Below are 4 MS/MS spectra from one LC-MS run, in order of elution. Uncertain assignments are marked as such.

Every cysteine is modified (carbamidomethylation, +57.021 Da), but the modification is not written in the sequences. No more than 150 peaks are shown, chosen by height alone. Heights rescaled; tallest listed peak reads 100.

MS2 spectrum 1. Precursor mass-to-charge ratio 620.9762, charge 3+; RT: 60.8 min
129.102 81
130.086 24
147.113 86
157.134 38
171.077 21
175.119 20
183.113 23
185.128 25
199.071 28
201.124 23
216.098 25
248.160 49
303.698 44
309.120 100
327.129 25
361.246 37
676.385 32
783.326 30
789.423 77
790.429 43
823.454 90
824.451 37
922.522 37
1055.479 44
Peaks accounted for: no assignments
Shortlist: no peptide assigned

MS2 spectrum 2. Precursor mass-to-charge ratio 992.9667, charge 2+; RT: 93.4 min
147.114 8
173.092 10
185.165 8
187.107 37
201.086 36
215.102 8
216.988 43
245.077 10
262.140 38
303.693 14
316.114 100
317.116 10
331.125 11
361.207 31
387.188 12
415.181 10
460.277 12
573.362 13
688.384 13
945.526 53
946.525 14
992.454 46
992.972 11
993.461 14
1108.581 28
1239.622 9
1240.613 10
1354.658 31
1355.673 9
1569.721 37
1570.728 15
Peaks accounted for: no assignments
Shortlist: no peptide assigned
Several fragments fit a peptide of similar m/z: AEDVSQDMYGSIDLVVDK (2+, m/z 992.46): y1 (147.114), b2 (201.086), y2 (262.140), b3 (316.114), y3 (361.207), b4 (415.181), y4 (460.277), y5 (573.362), y6 (688.384), y9 (945.526), y10 (1108.581), y11 (1239.622), y12 (1354.658)

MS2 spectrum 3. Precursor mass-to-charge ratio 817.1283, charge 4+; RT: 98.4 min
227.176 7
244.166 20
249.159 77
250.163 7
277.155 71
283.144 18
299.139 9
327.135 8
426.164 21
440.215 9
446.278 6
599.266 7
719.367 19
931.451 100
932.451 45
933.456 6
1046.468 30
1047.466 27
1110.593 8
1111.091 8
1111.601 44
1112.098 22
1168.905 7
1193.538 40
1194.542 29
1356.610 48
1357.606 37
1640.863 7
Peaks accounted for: no assignments
Shortlist: unassigned

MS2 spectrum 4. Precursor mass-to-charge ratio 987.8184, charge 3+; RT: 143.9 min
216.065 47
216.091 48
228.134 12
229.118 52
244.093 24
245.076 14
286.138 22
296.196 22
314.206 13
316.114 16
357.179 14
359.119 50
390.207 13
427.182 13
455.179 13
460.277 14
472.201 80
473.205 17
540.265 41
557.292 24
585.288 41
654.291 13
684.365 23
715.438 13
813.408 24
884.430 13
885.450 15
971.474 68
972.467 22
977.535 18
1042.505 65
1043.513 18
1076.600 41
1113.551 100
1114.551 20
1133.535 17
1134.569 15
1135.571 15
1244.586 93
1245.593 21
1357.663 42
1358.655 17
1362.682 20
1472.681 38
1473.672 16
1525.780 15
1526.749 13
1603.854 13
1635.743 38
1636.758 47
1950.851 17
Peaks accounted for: no assignments
Shortlist: no confident match

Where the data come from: Source organism: Streptococcus mutans serotype C. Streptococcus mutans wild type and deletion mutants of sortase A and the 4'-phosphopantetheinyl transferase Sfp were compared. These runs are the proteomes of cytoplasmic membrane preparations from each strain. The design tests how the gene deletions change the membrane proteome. Experimental condition: material: cytoplasmic membrane; medium: Terleckyj defined medium; genotype: sfp deletion. Peptides were generated by digestion with trypsin. The mass spectrometer used for acquisition was Q Exactive HF.